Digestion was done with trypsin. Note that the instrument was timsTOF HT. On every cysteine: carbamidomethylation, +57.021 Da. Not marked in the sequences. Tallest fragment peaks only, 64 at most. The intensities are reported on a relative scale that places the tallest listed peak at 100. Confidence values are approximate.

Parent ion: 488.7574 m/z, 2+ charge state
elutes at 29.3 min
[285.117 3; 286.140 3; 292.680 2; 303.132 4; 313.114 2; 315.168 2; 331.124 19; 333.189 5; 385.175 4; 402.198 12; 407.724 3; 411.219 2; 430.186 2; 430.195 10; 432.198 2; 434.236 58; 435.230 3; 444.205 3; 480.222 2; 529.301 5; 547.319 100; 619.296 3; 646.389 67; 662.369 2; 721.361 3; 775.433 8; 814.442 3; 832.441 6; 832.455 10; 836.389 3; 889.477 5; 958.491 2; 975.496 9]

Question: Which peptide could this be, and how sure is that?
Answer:
1) SGGEVITTGR - secure

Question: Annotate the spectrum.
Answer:
- 333.189: y3
- 434.236: y4
- 547.319: y5
- 646.389: y6
- 775.433: y7
- 832.455: y8
- 889.477: y9
- 331.124: b4
- 430.195: b5
- 814.442: y8-H2O
- 407.724: y8-H2O++
- 313.114: b4-H2O
- 303.132: a4
- 402.198: a5
- 286.140: GEV internal

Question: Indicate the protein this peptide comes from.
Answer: Tail fiber protein (A0A6M4B7C7, Pseudomonas phage), residues 170 to 179.

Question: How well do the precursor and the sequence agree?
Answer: The error is +1.8 ppm relative to the theoretical m/z of 488.7565.

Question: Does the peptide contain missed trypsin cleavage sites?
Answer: No site was missed.

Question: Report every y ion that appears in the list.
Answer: y3, y4, y5, y6, y7, y8 and y9.